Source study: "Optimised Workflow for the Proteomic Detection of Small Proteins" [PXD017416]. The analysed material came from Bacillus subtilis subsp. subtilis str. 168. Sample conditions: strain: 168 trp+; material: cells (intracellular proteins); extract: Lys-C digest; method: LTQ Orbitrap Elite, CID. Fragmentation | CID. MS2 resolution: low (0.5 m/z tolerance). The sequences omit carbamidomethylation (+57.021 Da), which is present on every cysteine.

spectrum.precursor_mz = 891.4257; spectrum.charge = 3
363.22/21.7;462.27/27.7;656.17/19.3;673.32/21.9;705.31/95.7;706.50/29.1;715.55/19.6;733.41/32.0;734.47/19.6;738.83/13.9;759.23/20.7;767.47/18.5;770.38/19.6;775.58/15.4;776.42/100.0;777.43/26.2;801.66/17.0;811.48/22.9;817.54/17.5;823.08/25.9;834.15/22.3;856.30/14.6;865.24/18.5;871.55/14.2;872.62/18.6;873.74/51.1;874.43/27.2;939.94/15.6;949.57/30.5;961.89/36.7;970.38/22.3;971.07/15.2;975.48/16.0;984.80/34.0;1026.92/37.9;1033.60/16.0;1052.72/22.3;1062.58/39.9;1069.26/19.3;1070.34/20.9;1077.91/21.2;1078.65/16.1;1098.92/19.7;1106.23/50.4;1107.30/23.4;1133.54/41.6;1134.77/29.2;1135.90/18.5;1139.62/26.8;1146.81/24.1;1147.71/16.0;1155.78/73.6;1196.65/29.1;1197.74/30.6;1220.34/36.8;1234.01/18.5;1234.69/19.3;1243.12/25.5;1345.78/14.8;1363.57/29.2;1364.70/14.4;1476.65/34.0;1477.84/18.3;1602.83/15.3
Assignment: GMSQDTITDLATEIGSYLANEVESK
Confidence: confident, 99%
Mods: none; Monoisotopic mass: 2671.2535 Da; Share of listed intensity explained: 62%; Bonds covered: 15 of 24; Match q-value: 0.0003; Measured neutral mass: 2671.255 Da; Order taken from the database: G1-D5, T8-L10, Y17-L18, N20-E21, S24-K25
Peak annotations: 363.22 (y3); 462.27 (y4); 673.32 (b13-H2O^2); 705.31 (y6); 706.50 (y6 isotope); 733.41 (b7); 734.47 (b7 isotope); 738.83 (b14^2); 767.47 (b15^2); 770.38 (y14^2); 776.42 (y7); 777.43 (y7 isotope); 871.55 (y8-H2O); 939.94 (b18-H2O^2); 970.38 (y18^2); 975.48 (b19-H2O^2); 984.80 (b19^2); 1026.92 (y19^2); 1052.72 (y9); 1062.58 (b10); 1077.91 (y20^2); 1106.23 (b21^2); 1133.54 (b11); 1139.62 (y10); 1146.81 (b22-H2O^2); 1155.78 (b22^2); 1196.65 (y11); 1220.34 (b23^2); 1234.69 (b12); 1363.57 (b13); 1364.70 (b13 isotope); 1476.65 (b14); 1477.84 (b14 isotope); 1602.83 (b16-H2O)